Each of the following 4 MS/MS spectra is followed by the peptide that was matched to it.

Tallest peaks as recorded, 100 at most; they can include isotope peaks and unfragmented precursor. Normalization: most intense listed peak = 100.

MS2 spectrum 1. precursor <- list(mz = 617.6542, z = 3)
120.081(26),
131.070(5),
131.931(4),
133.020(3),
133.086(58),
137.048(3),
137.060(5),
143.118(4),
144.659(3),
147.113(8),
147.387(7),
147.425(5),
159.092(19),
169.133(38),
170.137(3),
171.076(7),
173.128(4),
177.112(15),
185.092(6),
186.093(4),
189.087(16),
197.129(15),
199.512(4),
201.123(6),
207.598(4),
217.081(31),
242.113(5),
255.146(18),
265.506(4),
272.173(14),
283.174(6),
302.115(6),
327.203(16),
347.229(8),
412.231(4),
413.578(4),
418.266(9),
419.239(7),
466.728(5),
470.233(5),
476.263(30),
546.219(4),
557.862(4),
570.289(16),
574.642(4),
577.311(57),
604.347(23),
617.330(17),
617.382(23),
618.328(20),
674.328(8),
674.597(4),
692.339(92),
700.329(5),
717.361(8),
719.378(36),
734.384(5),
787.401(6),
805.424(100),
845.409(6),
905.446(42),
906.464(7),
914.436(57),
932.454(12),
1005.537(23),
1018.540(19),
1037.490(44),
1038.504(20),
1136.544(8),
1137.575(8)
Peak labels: 120.081 Imm-F | 173.128 internal SI-CO | 185.092 b2 | 189.087 internal DT-CO | 201.123 internal SI | 217.081 internal DT | 242.113 b3 | 255.146 y2-NH3 | 272.173 y2 | 419.239 y3 | 476.263 y4 | 570.289 b6 | 577.311 y5 | 674.328 y6-H2O | 692.339 y6 | 700.329 b7-NH3 | 717.361 b7 | 787.401 y7-H2O | 805.424 y7 | 845.409 b8 | 914.436 b9-H2O | 932.454 b9 | 1005.537 y9
Rank 1: SPGITNFQSILDTGFPR at M+1
ID confidence: almost certain, 99%
Formula: C83H128N22O26
Theoretical neutral mass: 1848.9370 Da

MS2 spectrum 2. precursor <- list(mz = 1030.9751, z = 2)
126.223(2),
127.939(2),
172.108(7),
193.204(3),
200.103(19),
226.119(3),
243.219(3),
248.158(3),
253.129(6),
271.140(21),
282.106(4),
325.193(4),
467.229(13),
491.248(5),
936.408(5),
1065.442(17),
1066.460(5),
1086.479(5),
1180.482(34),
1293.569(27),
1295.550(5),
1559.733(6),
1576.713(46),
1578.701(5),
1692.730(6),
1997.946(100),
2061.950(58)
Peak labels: 172.108 a2 | 200.103 b2 | 248.158 y2 | 253.129 b3-H2O | 271.140 b3 | 467.229 b5-H2O | 491.248 y4 | 936.408 y8 | 1065.442 y9 | 1180.482 y10 | 1293.569 y11 | 1576.713 y14
Rank 1: QAAVDPSVLN(deam)EC(cam)GLDENTK
ID confidence: almost certain, 99%
Formula: C84H137N23O35S
Theoretical neutral mass: 2059.9368 Da

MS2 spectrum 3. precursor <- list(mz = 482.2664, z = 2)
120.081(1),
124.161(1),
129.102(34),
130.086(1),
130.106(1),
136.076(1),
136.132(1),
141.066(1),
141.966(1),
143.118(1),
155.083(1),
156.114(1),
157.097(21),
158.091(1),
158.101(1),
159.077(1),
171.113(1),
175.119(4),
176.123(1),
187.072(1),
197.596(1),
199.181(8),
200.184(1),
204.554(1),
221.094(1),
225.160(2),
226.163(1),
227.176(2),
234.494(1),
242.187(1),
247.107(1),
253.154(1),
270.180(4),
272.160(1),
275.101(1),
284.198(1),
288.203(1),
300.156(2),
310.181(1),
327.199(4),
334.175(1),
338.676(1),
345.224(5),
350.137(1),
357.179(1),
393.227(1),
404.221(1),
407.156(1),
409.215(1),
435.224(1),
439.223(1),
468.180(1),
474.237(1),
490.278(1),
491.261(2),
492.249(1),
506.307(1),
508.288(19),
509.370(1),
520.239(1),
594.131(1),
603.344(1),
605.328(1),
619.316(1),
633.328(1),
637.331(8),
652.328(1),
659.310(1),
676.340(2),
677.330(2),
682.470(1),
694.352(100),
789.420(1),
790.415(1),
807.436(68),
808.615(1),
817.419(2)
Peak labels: 129.102 a1 | 130.106 a1 isotope | 136.076 Imm-Y | 143.118 internal IG-CO | 157.097 b1 | 158.091 y1-NH3 | 158.101 b1 isotope | 159.077 internal GE-CO | 171.113 internal IG | 175.119 y1 | 176.123 y1 isotope | 187.072 internal GE | 221.094 internal YG | 242.187 a2 | 270.180 b2 | 288.203 y2 | 300.156 internal IGE | 327.199 b3 | 334.175 internal YGL | 338.676 y6-H2O++ | 345.224 y3 | 350.137 internal GEY | 404.221 y7++ | 407.156 internal GEYG | 490.278 y4-H2O | 491.261 y4-NH3 | 508.288 y4 | 637.331 y5 | 677.330 y6-NH3 | 694.352 y6 | 789.420 b7 | 790.415 y7-NH3 | 807.436 y7
Rank 1: (carb)-IIGEYGLR
ID confidence: highly likely, 85%
Could also be: anything else, less likely, 15%
Formula: C43H70N12O13
Theoretical neutral mass: 962.5185 Da

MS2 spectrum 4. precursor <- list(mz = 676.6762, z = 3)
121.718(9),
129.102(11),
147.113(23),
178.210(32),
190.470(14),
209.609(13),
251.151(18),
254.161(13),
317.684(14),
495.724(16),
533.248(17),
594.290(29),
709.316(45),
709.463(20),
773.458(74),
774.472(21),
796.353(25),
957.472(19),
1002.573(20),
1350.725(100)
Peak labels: 129.102 y1-H2O | 147.113 y1 | 251.151 b2 | 594.290 b5 | 709.316 b6 | 709.463 y7-CH4SO | 773.458 y7 | 796.353 b7 | 1002.573 y10
Rank 1: HIDDIDSQTGATPLM(ox)VAVK at M+1
ID confidence: highly likely, 85%
Could also be: HIDDIDSQTGATP(ox)LMVAVK at M+1, less likely, 5%
Formula: C86H143N23O31S
Theoretical neutral mass: 2026.0041 Da

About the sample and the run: The study covers Spodoptera frugiperda and Trichoplusia ni. Cleavage enzyme: trypsin. Processing: isotope clusters collapsed and converted to charge 1; other peaks left as measured.